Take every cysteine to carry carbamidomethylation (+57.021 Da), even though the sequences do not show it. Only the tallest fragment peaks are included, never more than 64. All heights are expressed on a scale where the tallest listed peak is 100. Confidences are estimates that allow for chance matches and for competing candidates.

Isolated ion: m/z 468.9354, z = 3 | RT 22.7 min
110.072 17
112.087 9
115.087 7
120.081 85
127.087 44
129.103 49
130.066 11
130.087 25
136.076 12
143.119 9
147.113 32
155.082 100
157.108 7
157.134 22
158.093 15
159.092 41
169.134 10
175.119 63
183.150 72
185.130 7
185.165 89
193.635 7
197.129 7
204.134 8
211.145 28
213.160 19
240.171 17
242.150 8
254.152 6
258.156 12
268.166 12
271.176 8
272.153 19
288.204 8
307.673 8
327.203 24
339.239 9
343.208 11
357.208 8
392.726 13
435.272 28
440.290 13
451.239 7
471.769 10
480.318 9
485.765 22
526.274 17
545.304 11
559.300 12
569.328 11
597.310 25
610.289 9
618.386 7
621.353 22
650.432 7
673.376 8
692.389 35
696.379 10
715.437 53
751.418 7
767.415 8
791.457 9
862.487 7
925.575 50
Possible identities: {"RRTEAVAWFLR": "very strong"}
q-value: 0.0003
Source protein: Transcriptional regulatory protein DevR (DosR) (devR, A0A0K2G7Q0)
Residues: 203-213
Organism: Nitrospira moscoviensis
Neutral mass: 1403.784 Da
Residues the ladder does not order: T3-E4
Peak identities: immonium R-17 (112.087); immonium F (120.081); b2^2 (157.108); y1-17 (158.093); immonium W (159.092); y1 (175.119); int. AVA (242.150); y2-17 (271.176); b4^2 (272.153); y2 (288.204); b5^2 (307.673); b6^2 (357.208); b7^2 (392.726); y3 (435.272); b8^2 (485.765); b4-17 (526.274); b9^2 (559.300); b5-17 (597.310); y4 (621.353); y5 (692.389); b6-17 (696.379); b7-17 (767.415); y6 (791.457); y7 (862.487)

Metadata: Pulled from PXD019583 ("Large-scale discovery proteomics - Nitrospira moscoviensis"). Taxon: Nitrospira moscoviensis. Sample conditions: strain: M-1; genome: NZ_CP011801.1; material: cells; medium: NOB mineral salts medium with nitrite; setting: membrane bioreactor, steady state; extract: membrane protein fraction (DDM solubilised). Proteins were cut into peptides with trypsin. Analysis was carried out on Q Exactive.